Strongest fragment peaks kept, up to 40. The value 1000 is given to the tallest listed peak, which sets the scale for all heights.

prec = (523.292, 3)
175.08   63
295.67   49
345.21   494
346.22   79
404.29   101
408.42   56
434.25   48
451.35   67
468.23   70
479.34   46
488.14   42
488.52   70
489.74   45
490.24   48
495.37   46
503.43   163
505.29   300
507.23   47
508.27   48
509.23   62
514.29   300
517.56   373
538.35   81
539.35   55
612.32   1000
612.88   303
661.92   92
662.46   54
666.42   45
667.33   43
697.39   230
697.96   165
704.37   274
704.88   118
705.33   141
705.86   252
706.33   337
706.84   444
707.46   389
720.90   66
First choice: [TMTpro]-ERPGAHVGDVAR - almost certain
Chemical formula: C60[13C]7H111N21[15N]2O20 | Share of listed intensity explained: 29% | Bonds covered: 5 of 11 | Taxon: Streptomyces formicae | Measured neutral mass: 1566.854 Da | Residues whose order the peaks leave open: P3-D9
Labelled peaks:
175.08,y1
295.67,b2++
345.21,y3
434.25,b1
612.32,b9++
661.92,b10++
697.39,b11++

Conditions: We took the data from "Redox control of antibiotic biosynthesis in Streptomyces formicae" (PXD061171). Sample from Streptomyces formicae. Digestion enzyme: trypsin. The instrument was Orbitrap Eclipse, and the fragmentation method was CID. Low-resolution MS/MS; allow 0.5 m/z on fragment masses.